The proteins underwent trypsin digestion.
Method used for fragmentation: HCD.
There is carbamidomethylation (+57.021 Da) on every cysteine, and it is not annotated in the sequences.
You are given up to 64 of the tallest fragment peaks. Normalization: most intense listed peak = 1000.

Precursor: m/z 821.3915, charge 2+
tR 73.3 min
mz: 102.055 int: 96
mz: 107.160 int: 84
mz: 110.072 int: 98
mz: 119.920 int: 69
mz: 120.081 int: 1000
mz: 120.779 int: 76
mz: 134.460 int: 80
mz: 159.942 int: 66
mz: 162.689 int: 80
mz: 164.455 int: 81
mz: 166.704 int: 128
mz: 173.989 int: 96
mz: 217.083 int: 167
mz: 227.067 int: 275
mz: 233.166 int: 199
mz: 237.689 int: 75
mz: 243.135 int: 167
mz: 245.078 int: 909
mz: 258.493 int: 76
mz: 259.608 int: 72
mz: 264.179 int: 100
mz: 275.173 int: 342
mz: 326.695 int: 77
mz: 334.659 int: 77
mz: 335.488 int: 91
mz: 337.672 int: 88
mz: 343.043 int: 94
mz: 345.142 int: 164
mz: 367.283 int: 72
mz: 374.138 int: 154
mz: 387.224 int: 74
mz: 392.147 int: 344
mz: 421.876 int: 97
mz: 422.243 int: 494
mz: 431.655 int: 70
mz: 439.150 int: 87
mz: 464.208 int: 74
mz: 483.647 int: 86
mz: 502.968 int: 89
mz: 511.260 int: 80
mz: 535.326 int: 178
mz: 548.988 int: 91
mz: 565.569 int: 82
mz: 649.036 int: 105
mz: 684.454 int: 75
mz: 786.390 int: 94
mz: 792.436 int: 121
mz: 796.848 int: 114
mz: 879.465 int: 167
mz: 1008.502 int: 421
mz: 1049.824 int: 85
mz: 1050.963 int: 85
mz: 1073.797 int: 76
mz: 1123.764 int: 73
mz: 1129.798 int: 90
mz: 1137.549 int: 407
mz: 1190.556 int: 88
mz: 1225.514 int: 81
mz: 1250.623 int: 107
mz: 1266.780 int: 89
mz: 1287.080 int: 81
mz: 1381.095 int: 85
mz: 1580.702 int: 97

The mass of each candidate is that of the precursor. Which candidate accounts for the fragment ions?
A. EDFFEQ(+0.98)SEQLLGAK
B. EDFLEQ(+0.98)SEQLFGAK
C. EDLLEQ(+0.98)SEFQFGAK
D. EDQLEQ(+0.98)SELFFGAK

The answer is B.

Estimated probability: 99%
Ions assigned: [(102.055, "a1"), (120.081, "Imm-F"), (217.083, "a2"), (227.067, "b2-H2O"), (243.135, "int. LE"), (245.078, "b2"), (275.173, "y3"), (345.142, "int. SEQ"), (374.138, "b3-H2O"), (392.147, "b3"), (422.243, "y4"), (535.326, "y5"), (792.436, "y7"), (879.465, "y8"), (1008.502, "y9"), (1137.549, "y10"), (1250.623, "y11")]